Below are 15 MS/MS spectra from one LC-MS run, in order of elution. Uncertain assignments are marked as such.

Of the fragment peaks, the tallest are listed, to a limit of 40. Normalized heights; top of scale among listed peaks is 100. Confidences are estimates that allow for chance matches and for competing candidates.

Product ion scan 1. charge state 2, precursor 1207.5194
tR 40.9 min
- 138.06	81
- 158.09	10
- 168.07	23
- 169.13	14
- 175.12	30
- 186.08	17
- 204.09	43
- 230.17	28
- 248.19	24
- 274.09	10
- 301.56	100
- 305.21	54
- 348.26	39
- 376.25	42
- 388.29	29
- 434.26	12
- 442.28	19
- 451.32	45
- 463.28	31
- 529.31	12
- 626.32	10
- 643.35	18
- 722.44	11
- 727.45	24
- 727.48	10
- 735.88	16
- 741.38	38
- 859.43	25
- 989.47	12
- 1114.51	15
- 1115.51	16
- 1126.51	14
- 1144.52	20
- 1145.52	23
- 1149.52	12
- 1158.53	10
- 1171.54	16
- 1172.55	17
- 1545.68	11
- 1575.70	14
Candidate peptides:
1. [TMTpro]-ASYDSVEDS[Phospho]SESENSPVAR via the M+1 peak (60%)
2. [TMTpro]-ASYDSVEDSS[Phospho]ESENSPVAR via the M+1 peak (35%)
These differ only in where the modification sits.
Neutral mass: 2413.024 Da (M+1 peak)
Annotation for the leading candidate: 305.21: tag ion; 376.25: b1+; 348.26: a1+; 741.38: b4+; 463.28: b2+; 175.12: y1+; 859.43: y8+; 1145.52: y11-H3PO4+ iso1; 1144.52: y11-H3PO4+; 442.28: y4+; 643.35: y6+; 1172.55: b8+ iso1; 1171.54: b8+; 529.31: y5+; 626.32: y6-NH3+; 158.09: y1-NH3+

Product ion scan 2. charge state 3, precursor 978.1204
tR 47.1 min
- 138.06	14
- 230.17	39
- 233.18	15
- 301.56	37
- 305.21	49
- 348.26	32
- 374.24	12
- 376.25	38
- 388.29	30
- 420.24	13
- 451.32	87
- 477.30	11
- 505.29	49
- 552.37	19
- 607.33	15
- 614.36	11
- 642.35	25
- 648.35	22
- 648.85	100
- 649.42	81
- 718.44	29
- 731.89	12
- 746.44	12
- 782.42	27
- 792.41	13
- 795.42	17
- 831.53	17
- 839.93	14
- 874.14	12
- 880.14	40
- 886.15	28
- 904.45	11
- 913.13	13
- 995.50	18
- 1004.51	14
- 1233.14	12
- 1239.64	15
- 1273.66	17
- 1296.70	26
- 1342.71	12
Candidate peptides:
1. [TMTpro]-AEHGSGLTRT[Phospho]PSS[Phospho]EEIS[Phospho]PTK[TMTpro] (50%)
2. [TMTpro]-AEHGSGLTRT[Phospho]PS[Phospho]SEEIS[Phospho]PTK[TMTpro] (45%)
These differ only in where the modification sits.
Neutral mass: 2931.339 Da
Annotation for the leading candidate: 648.85: b10-H3PO4++; 451.32: y1+; 649.42: y3+; 305.21: tag ion; 505.29: b2+; 376.25: b1+; 348.26: a1+; 718.44: y4-H3PO4+; 1296.70: b10-H3PO4+; 642.35: b3+; 552.37: y2+; 831.53: y5-H3PO4+; 607.33: b9++; 477.30: a2+; 614.36: a3+

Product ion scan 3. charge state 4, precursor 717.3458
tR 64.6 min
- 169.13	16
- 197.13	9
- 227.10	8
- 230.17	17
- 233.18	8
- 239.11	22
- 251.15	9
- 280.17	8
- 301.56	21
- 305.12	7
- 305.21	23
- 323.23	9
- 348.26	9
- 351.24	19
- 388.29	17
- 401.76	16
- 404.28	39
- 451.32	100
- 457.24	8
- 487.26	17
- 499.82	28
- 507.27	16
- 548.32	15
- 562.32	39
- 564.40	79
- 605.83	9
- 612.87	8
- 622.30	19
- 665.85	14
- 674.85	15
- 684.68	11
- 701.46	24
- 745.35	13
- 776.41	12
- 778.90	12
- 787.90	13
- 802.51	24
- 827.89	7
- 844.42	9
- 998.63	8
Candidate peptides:
1. [TMTpro]-SDDS[Phospho]K[TMTpro]SS[Phospho]S[Phospho]PEPVTHLK[TMTpro] (60%)
2. [TMTpro]-SDDSK[TMTpro]S[Phospho]S[Phospho]S[Phospho]PEPVTHLK[TMTpro] (30%)
3. [TMTpro]-SDDS[Phospho]K[TMTpro]S[Phospho]SS[Phospho]PEPVTHLK[TMTpro] (5%)
These differ only in where the modification sits.
Neutral mass: 2865.354 Da
Annotation for the leading candidate: 451.32: y1+; 564.40: y2+; 562.32: b5-H3PO4++; 499.82: y6++; 701.46: y3+; 802.51: y4+; 305.21: tag ion; 239.11: int TH; 622.30: b3+; 351.24: y3++; 169.13: int PV-CO; 507.27: b2+; 401.76: y4++; 548.32: int PVTHL; 251.15: int HL; 605.83: b6-H3PO4++; 197.13: int PV; 612.87: y8++; 998.63: y6+; 227.10: int PE

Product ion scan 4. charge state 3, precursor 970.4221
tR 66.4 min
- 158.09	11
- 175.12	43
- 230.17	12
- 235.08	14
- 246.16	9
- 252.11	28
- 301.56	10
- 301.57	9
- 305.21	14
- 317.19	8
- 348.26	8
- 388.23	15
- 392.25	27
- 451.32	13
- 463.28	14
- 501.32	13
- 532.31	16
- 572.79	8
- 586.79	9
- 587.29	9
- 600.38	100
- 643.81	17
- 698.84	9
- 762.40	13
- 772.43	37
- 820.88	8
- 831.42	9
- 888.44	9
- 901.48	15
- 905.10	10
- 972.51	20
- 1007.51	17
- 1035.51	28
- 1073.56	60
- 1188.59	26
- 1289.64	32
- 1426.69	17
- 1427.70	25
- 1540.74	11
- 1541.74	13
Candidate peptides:
1. [TMTpro]-SAS[Phospho]TES[Phospho]GFHNHTDTAEGDVLAAAR via the M+1 peak (85%)
2. [TMTpro]-SAST[Phospho]ES[Phospho]GFHNHTDTAEGDVLAAAR via the M+1 peak (10%)
These differ only in where the modification sits.
Modifications: a TMTpro tag on the N-terminus, phosphorylation on S3 and phosphorylation on S6
Molecular formula: C108[13C]7H181N33[15N]2O49P2
Backbone bonds with an ion: 16 of 23
Neutral mass: 2908.244 Da (M+1 peak)
Order not fixed by the main ion series: S3-H9, G17-D18
Annotation for the leading candidate: 600.38: y6+; 1073.56: y11+; 175.12: y1+; 772.43: y8+; 1289.64: y13+; 252.11: int HN; 392.25: b1+; 1188.59: y12+; 1427.70: y14+ iso1; 972.51: y10+; 1426.69: y14+; 532.31: b3-H3PO4+; 901.48: y9+; 388.23: y4+; 463.28: b2+; 305.21: tag ion; 1541.74: y15+ iso1; 762.40: b5-H3PO4+; 501.32: y5+; 1540.74: y15+; 158.09: y1-NH3+; 246.16: y2+; 317.19: y3+

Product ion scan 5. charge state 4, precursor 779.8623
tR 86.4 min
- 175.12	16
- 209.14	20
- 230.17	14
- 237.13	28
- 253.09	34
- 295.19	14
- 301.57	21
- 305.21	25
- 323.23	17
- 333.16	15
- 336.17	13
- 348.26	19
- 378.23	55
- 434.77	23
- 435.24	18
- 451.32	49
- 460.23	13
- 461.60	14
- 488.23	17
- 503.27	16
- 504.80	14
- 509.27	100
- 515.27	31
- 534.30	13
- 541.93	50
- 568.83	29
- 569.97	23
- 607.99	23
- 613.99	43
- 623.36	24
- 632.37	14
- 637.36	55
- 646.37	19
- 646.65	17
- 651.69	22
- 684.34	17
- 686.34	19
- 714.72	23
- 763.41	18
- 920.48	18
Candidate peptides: unidentified
Neutral mass: 3115.420 Da

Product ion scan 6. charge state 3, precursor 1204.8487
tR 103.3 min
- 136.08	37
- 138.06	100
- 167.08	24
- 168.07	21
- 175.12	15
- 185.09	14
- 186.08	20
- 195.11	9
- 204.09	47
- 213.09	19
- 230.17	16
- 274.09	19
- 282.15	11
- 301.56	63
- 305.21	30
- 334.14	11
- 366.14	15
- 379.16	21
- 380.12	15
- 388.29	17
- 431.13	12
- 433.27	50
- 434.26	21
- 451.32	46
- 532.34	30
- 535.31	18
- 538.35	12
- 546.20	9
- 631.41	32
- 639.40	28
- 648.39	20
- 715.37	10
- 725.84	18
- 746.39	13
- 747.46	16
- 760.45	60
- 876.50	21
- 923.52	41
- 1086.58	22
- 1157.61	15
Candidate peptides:
1. [TMTpro]-QVVEYYASQGIS[Phospho]PGAPRPST[Phospho]PAM[Oxidation]TPS[Phospho]PS[Phospho]P (15%)
2. [TMTpro]-QVVEYYASQGIS[Phospho]PGAPRPSTPAM[Oxidation]T[Phospho]PS[Phospho]PS[Phospho]P (15%)
3. [TMTpro]-QVVEYYASQGISPGAPRPST[Phospho]PAM[Oxidation]T[Phospho]PS[Phospho]PS[Phospho]P (10%)
4. [TMTpro]-QVVEYYASQGIS[Phospho]PGAPRPST[Phospho]PAM[Oxidation]T[Phospho]PSPS[Phospho]P (10%)
These differ only in where the modification sits.
Neutral mass: 3611.524 Da
Annotation for the leading candidate: 760.45: b4+; 433.27: b1+; 923.52: b5+; 136.08: Imm-Y; 631.41: b3+; 532.34: b2+; 305.21: tag ion; 1086.58: b6+; 1157.61: b7+; 380.12: y3+; 185.09: y2-H3PO4+; 282.15: y3-H3PO4+; 546.20: y5-H3PO4+

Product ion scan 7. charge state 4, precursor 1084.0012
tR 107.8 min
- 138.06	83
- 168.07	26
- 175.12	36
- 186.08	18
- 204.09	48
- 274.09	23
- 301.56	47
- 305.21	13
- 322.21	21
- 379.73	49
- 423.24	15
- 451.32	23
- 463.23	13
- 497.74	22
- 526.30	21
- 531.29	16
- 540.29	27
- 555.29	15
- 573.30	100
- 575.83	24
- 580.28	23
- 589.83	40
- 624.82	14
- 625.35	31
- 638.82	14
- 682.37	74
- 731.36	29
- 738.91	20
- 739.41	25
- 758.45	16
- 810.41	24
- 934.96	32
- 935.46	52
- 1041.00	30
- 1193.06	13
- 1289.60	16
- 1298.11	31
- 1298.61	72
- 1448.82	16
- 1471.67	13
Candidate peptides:
1. [TMTpro]-RLS[Phospho]DSSFVANLPNGYM[Oxidation]PDLQRPESSSSSPAS[Phospho]PATER via the M+2 peak (85%)
Modifications: a TMTpro tag on the N-terminus, phosphorylation on S3, oxidation on M16 and phosphorylation on S31
Molecular formula: C170[13C]7H283N49[15N]2O69P2S
Backbone bonds with an ion: 4 of 35
Neutral mass: 4331.976 Da (M+2 peak)
Order not fixed by the main ion series: R1-V8, A9-N10, L11-S31, P32-E35
Annotation: 573.30: y5+; 682.37: b10-H3PO4++; 935.46: y18-H3PO4++ iso1; 379.73: b4-H3PO4++; 589.83: b8-H3PO4++; 175.12: y1+; 934.96: y18-H3PO4++; 625.35: b9-H3PO4++; 1041.00: y20-H3PO4++; 731.36: b10++; 540.29: b7-H3PO4++; 739.41: b11-H3PO4++ iso1; 810.41: y8-H3PO4+; 580.28: b7-H2O++; 322.21: b3-H3PO4++; 738.91: b11-H3PO4++; 758.45: b4-H3PO4+; 423.24: b5-H3PO4++; 555.29: y5-H2O+; 638.82: b8++; 1471.67: y15-H3PO4+; 305.21: tag ion; 463.23: b5-H2O++

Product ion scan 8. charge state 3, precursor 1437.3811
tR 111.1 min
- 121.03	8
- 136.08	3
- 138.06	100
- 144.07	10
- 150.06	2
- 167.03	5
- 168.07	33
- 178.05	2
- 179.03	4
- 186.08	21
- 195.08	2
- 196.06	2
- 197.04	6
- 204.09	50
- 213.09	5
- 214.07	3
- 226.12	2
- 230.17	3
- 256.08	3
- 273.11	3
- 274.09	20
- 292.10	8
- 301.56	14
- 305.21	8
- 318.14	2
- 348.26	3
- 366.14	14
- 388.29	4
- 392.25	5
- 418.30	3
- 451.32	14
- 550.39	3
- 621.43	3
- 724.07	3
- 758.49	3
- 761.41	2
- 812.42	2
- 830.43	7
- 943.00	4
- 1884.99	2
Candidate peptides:
1. [TMTpro]-SPSANS[Phospho]PQSSAVSPTPDITSEPPGYIYSSN[Deamidated]FHAVK[TMTpro] via the M+1 peak (30%)
2. [TMTpro]-SPSANS[Phospho]PQSSAVSPTPDITSEPPGYIYSSNFHAVK[TMTpro] via the M+2 peak (15%)
The 1 Da shift has two readings: isotope or deamidation.
Neutral mass: 4309.121 Da (M+1 peak)
Annotation for the leading candidate: 451.32: y1+; 305.21: tag ion; 830.43: b6-H3PO4+; 392.25: b1+; 943.00: y14++; 550.39: y2+; 136.08: Imm-Y; 621.43: y3+; 758.49: y4+; 1884.99: y14+; 761.41: b5+

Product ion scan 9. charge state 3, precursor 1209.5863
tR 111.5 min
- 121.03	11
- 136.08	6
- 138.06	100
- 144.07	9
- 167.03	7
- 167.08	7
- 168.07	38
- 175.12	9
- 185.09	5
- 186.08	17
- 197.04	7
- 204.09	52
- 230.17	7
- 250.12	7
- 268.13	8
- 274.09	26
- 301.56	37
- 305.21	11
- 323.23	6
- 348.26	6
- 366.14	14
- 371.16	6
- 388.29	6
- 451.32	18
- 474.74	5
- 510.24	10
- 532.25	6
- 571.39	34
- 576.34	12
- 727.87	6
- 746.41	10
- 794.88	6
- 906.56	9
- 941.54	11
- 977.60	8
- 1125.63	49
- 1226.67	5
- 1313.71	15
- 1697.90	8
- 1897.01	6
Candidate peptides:
1. [TMTpro]-RDTS[Phospho]SN[Deamidated]DINGGVEPTPSTVSTPSPSADLLGLR via the M+1 peak (85%)
Modifications: a TMTpro tag on the N-terminus, phosphorylation on S4 and deamidation on N6
Molecular formula: C142[13C]7H247N40[15N]2O60P
Backbone bonds with an ion: 8 of 31
Neutral mass: 3625.737 Da (M+1 peak)
Order not fixed by the main ion series: R1-D2, T3-T15, P16-V19, P22-S23, P24-D27, L28-L31
Annotation: 1125.63: y11+; 571.39: y5+; 1313.71: y13+; 576.34: b2+; 941.54: y9+; 305.21: tag ion; 746.41: b4-H3PO4+; 175.12: y1+; 1697.90: y17+; 371.16: int PSAD; 532.25: b7-H3PO4++; 1226.67: y12+; 474.74: b6-H3PO4++

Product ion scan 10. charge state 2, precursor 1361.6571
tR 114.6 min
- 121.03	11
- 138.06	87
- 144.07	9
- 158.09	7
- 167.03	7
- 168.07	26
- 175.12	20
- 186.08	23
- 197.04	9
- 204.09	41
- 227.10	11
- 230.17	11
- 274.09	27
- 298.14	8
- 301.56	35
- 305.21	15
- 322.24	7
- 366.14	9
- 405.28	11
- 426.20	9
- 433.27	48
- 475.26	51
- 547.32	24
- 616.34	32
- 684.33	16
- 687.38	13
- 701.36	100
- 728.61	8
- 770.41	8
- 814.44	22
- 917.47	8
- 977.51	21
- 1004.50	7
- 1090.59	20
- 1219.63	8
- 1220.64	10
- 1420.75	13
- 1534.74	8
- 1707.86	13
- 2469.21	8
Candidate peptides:
1. [TMTpro]-QNS[Phospho]ATESAESIEIYIPEAQTR via the M+1 peak (40%)
2. [TMTpro]-QNSAT[Phospho]ESAESIEIYIPEAQTR via the M+1 peak (25%)
3. [TMTpro]-QNSATES[Phospho]AESIEIYIPEAQTR via the M+1 peak (20%)
4. [TMTpro]-QNSATESAES[Phospho]IEIYIPEAQTR via the M+1 peak (15%)
These differ only in where the modification sits.
Neutral mass: 2721.300 Da (M+1 peak)
Annotation for the leading candidate: 701.36: y6+; 475.26: y4+; 433.27: b1+; 616.34: b3-H3PO4+; 547.32: b2+; 814.44: y7+; 977.51: y8+; 175.12: y1+; 1090.59: y9+; 684.33: y6-NH3+; 305.21: tag ion; 687.38: b4-H3PO4+; 405.28: a1+; 227.10: int PE; 1220.64: y10+ iso1; 426.20: int PEAQ; 298.14: int PEA; 1219.63: y10+; 917.47: b6-H3PO4+; 158.09: y1-NH3+; 1004.50: y18++

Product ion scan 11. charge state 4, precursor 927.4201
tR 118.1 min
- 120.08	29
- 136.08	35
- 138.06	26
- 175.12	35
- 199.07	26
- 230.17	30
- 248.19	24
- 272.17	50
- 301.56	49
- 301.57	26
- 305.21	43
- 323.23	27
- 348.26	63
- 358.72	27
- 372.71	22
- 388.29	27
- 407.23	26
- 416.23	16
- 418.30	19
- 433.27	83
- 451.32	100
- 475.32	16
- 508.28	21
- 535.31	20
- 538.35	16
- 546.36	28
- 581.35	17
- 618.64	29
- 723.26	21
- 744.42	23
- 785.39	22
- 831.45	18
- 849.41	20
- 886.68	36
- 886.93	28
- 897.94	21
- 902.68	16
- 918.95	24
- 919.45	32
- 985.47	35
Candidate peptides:
1. [TMTpro]-QLS[Phospho]ESESSLEM[Oxidation]DDERYFNEMSAQGLRPR via the M+2 peak (60%)
2. [TMTpro]-QLSES[Phospho]ESSLEM[Oxidation]DDERYFN[Deamidated]EMSAQGLRPR via the M+1 peak (15%)
3. [TMTpro]-QLSES[Phospho]ESSLEM[Oxidation]DDERYFNEMSAQGLRPR via the M+2 peak (5%)
Neutral mass: 3705.651 Da (M+2 peak)
Annotation for the leading candidate: 433.27: b1+; 272.17: y2+; 305.21: tag ion; 136.08: Imm-Y; 175.12: y1+; 919.45: y15-NH3++ iso1; 120.08: Imm-F; 618.64: y15+++; 546.36: b2+; 918.95: y15-NH3++; 744.42: b4-H3PO4+; 508.28: y9++; 831.45: b5-H3PO4+; 581.35: y5-NH3+

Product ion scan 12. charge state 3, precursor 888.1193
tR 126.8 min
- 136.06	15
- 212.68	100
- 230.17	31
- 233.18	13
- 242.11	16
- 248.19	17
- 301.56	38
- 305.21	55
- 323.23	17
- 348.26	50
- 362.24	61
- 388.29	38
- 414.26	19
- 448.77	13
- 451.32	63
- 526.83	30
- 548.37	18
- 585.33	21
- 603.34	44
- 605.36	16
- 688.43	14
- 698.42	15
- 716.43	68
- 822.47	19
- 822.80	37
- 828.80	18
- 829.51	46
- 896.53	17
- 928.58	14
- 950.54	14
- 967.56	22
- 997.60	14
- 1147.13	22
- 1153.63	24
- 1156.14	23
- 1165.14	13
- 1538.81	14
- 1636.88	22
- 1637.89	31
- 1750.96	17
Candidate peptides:
1. [TMTpro]-GPGSLLVS[Phospho]MEQLAS[Phospho]YGRK[TMTpro] via the M+1 peak (98%)
Modifications: a TMTpro tag on the N-terminus, phosphorylation on S8, phosphorylation on S14 and a TMTpro tag on K18
Molecular formula: C98[13C]14H189N25[15N]4O38P2S
Backbone bonds with an ion: 7 of 17
Neutral mass: 2661.336 Da (M+1 peak)
Order not fixed by the main ion series: P2-S4, S8-S14, Y15-R17
Annotation: 716.43: b5+; 451.32: y1+; 362.24: b1+; 305.21: tag ion; 829.51: b6+; 603.34: b4+; 967.56: y6-H3PO4+; 585.33: b4-H2O+; 414.26: y4++; 896.53: y5-H3PO4+; 242.11: int PGS; 698.42: b5-H2O+; 688.43: a5+; 997.60: b8-H3PO4+; 928.58: b7+; 448.77: y5-H3PO4++

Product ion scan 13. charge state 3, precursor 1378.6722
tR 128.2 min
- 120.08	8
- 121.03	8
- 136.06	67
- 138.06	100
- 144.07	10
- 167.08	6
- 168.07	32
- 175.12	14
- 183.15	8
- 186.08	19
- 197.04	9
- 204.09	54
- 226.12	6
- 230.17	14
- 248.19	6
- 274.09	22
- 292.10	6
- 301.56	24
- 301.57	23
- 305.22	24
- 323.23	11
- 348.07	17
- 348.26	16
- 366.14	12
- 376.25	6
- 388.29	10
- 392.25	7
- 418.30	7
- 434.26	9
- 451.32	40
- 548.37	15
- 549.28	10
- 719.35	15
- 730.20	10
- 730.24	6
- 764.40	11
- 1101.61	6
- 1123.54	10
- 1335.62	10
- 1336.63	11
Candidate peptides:
1. [TMTpro]-EDTS[Phospho]PK[TMTpro]LPPLNSETGGNSAN[Deamidated]VPDLMDEFIAER via the M+1 peak (15%)
2. [TMTpro]-EDTS[Phospho]PK[TMTpro]LPPLN[Deamidated]SETGGNSANVPDLMDEFIAER via the M+1 peak (15%)
3. [TMTpro]-EDTS[Phospho]PK[TMTpro]LPPLNSETGGN[Deamidated]SANVPDLMDEFIAER via the M+1 peak (15%)
4. [TMTpro]-EDTS[Phospho]PK[TMTpro]LPPLNSETGGNSANVPDLMDEFIAER via the M+2 peak (5%)
The 1 Da shift has two readings: isotope or deamidation.
Neutral mass: 4132.995 Da (M+1 peak)
Annotation for the leading candidate: 305.22: tag ion; 719.35: b4-H3PO4+; 175.12: y1+; 1336.63: y11+ iso1; 764.40: y6+; 1123.54: y9+; 549.28: b2+; 1335.62: y11+; 434.26: b1+; 120.08: Imm-F

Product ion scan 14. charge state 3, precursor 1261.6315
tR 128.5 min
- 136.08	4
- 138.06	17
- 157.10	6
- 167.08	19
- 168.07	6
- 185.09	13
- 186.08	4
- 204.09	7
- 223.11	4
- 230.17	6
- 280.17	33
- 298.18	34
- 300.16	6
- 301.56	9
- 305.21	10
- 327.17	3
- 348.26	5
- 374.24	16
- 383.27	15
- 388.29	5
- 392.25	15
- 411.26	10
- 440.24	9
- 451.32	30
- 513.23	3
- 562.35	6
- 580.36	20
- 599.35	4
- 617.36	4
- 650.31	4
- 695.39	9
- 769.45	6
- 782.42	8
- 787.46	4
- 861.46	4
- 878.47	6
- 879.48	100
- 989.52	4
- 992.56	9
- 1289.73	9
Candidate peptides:
1. [TMTpro]-SPQGLSDT[Phospho]GYSSDGISGSLGEIPSLIPSDEK[TMTpro] via the M+1 peak (20%)
2. [TMTpro]-SPQGLSDTGYSSDGISGS[Phospho]LGEIPSLIPSDEK[TMTpro] via the M+1 peak (15%)
3. [TMTpro]-SPQGLSDTGYSSDGIS[Phospho]GSLGEIPSLIPSDEK[TMTpro] via the M+1 peak (15%)
4. [TMTpro]-SPQGLSDTGYSS[Phospho]DGISGSLGEIPSLIPSDEK[TMTpro] via the M+1 peak (15%)
These differ only in where the modification sits.
Neutral mass: 3781.873 Da (M+1 peak)
Annotation for the leading candidate: 879.48: y5+; 298.18: int IPS; 280.17: int IPS-H2O; 451.32: y1+; 580.36: y2+; 167.08: int PS-H2O; 392.25: b1+; 185.09: int PS; 305.21: tag ion; 411.26: int IPSL; 1289.73: y9+; 992.56: y6+; 695.39: y3+; 440.24: y5++; 782.42: y4+; 769.45: b5-H2O+; 300.16: int LGE; 562.35: y2-H2O+; 157.10: int PS-CO; 787.46: b5+; 861.46: y5-H2O+; 599.35: b3-H2O+; 136.08: Imm-Y; 617.36: b3+; 989.52: b7+

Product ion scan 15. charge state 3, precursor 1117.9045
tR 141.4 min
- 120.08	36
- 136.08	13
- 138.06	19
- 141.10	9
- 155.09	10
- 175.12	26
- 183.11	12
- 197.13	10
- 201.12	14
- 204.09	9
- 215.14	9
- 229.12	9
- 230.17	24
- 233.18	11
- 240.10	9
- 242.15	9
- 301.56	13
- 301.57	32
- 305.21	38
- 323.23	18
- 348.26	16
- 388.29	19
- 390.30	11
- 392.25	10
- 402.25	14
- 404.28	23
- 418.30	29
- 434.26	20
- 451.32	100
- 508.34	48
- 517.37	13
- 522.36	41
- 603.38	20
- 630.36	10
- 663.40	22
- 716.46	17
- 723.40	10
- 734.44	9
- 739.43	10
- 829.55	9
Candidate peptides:
1. [TMTpro]-NAILIGM[Oxidation]SQWSSNDLVEQIET[Phospho]IGK[TMTpro] via the M+1 peak (20%)
2. [TMTpro]-NAILIGM[Oxidation]S[Phospho]QWSSN[Deamidated]DLVEQIETIGK[TMTpro] (20%)
Neutral mass: 3350.692 Da (M+1 peak)
Annotation for the leading candidate: 451.32: y1+; 508.34: y2+; 305.21: tag ion; 603.38: b3+; 716.46: b4+; 829.55: b5+

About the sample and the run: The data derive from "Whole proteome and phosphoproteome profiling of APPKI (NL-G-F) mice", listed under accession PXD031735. Species sampled: Mus musculus. Recorded for this sample: material: brain. The enzyme used for digestion was trypsin. Measured on Q Exactive HF (HCD).